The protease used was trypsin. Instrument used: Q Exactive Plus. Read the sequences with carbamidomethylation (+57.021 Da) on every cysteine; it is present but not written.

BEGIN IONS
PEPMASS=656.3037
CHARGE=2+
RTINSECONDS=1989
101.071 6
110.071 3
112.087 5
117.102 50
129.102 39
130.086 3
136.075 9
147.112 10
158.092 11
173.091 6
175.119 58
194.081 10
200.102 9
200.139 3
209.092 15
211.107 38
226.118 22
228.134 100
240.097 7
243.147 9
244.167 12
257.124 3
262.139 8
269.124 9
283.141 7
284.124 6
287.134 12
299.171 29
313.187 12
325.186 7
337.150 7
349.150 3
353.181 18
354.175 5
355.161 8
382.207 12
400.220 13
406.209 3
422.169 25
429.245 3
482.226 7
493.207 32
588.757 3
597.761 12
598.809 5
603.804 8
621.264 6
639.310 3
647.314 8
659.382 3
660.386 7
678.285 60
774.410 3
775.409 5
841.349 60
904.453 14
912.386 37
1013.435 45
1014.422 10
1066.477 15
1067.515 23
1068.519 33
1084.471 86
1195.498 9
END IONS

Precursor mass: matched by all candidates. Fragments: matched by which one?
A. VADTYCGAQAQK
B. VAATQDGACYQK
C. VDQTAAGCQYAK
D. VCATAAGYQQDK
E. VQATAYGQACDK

Choice E (VQATAYGQACDK).

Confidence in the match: confident, 99%
Interpreted peaks: 101.071 (Q immonium), 129.102 (y1-H2O), 130.086 (y1-NH3), 136.075 (Y immonium), 147.112 (y1), 173.091 (internal AT), 200.102 (internal QA), 200.139 (a2), 211.107 (b2-NH3), 228.134 (b2), 257.124 (internal GQA), 262.139 (y2), 299.171 (b3), 349.150 (internal YGQ), 382.207 (b4-H2O), 400.220 (b4), 422.169 (y3), 493.207 (y4), 597.761 (y11-H2O^2+), 621.264 (y5), 678.285 (y6), 841.349 (y7), 912.386 (y8), 1013.435 (y9), 1084.471 (y10), 1195.498 (y11-NH3)